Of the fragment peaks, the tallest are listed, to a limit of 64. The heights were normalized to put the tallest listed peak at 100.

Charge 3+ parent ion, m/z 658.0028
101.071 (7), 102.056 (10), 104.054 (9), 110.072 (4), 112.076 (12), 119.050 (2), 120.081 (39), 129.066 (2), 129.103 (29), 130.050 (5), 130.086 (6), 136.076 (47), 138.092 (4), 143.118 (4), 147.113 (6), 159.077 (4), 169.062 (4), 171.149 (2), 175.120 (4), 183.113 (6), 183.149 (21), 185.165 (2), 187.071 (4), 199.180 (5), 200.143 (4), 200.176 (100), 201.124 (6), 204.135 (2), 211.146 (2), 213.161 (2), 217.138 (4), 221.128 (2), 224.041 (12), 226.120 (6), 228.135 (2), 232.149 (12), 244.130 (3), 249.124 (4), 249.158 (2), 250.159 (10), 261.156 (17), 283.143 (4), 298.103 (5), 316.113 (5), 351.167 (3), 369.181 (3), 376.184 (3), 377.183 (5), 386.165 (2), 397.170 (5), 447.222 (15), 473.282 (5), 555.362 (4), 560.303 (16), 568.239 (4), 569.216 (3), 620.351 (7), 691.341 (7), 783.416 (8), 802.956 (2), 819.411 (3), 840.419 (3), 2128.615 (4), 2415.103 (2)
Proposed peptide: TFQLNDQQTLYFGGLAR (probable, 90%)
Modifications: none
Molecular formula: C89H134N24O27
Calculated mass: 1970.9850 Da
Error: +0.8 ppm
Matched intensity: 24%
Bonds covered: 6 of 16
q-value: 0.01
Taxon: Bacillus subtilis
Fragment annotation: 175.120 = y1, 473.282 = y5, 620.351 = y6, 783.416 = y7, 249.124 = b2, 377.183 = b3, 221.128 = a2, 228.135 = internal-GGL, 101.071 = imm. Q, 120.081 = imm. F, 136.076 = imm. Y

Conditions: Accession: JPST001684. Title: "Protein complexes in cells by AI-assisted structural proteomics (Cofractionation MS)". The sample was obtained from Bacillus subtilis subsp. subtilis str. 168. Experimental condition: strain: 168. enzyme=trypsin. The instrument was Q Exactive.